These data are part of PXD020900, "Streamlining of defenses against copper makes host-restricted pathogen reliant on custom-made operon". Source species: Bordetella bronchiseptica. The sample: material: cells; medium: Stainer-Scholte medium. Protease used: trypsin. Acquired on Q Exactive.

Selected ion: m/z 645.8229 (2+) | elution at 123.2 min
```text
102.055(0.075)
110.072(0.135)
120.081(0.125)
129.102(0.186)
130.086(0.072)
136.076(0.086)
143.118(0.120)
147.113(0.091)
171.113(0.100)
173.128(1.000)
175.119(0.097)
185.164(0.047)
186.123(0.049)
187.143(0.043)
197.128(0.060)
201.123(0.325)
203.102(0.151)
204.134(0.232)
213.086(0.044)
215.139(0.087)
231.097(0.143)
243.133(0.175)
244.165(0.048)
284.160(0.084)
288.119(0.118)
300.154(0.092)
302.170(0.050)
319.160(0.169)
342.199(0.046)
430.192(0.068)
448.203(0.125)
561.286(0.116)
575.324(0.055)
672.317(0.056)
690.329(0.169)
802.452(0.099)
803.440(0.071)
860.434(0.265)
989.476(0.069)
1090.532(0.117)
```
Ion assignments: 147.113 -> y1 | 204.134 -> y2 | 319.160 -> y3 | 448.203 -> y4 | 561.286 -> y5 | 690.329 -> y6 | 860.434 -> y8 | 989.476 -> y9 | 1090.532 -> y10 | 201.123 -> b2 | 302.170 -> b3 | 129.102 -> y1-H2O | 130.086 -> y1-NH3 | 186.123 -> y2-H2O | 430.192 -> y4-H2O | 672.317 -> y6-H2O | 284.160 -> b3-H2O | 173.128 -> a2 | 143.118 -> internal GI-CO | 171.113 -> internal GI | 187.143 -> internal LT-CO | 197.128 -> internal LT-H2O | 203.102 -> internal TE-CO | 213.086 -> internal TE-H2O | 215.139 -> internal LT | 231.097 -> internal TE | 243.133 -> internal IE | 288.119 -> internal TEG | 300.154 -> internal EGI | 102.055 -> imm E
Best match: SLTEGIELEDGK (0.99)
Calculated mass: 1289.6351 Da
Mass error: -3.0 ppm
Matched intensity: 85%
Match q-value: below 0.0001
Protein: Pseudouridine synthase (L490_3082, A0ABR4R904)
Protein positions: 260-271
Protein's organism: Bordetella bronchiseptica